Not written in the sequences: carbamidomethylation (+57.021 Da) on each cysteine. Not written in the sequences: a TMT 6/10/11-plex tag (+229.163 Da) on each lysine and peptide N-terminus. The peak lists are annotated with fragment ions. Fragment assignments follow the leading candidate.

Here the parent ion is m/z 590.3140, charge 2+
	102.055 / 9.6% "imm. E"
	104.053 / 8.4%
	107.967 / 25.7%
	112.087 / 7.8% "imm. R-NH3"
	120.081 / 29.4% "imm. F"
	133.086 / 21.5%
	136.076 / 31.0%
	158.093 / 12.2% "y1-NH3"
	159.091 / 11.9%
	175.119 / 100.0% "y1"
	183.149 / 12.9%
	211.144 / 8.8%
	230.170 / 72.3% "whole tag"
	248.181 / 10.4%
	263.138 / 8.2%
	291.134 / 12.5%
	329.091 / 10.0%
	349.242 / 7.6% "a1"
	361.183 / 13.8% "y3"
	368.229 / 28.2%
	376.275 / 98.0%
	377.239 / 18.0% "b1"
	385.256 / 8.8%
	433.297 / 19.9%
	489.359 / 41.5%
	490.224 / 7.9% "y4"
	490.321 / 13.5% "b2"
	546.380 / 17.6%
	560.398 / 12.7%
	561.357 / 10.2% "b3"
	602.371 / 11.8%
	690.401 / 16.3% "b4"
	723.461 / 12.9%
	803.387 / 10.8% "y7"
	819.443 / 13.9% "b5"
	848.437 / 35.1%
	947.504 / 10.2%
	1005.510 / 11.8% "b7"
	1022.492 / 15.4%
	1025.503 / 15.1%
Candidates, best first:
  FLAEEADR (very strong, 99%)
Monoisotopic mass: 1178.6134 Da; Intensity explained: 42%; Source protein: Tropomyosin (A4URH3); Precursor neutral mass: 1178.613 Da; Stretches of unproven order: A6-D7

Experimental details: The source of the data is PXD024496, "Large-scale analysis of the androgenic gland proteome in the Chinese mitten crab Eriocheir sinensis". Material from Eriocheir sinensis was analysed. Proteome profiling of the androgenic gland of the Chinese mitten crab, part of a genome project that combined multiple omics to study sexual development. Androgenic gland samples from three crabs were analysed with no experimental groups. Sample conditions: material: androgenic gland. Peptides were produced with trypsin as the protease. Fragment spectra were generated by HCD and measured on Q Exactive HF.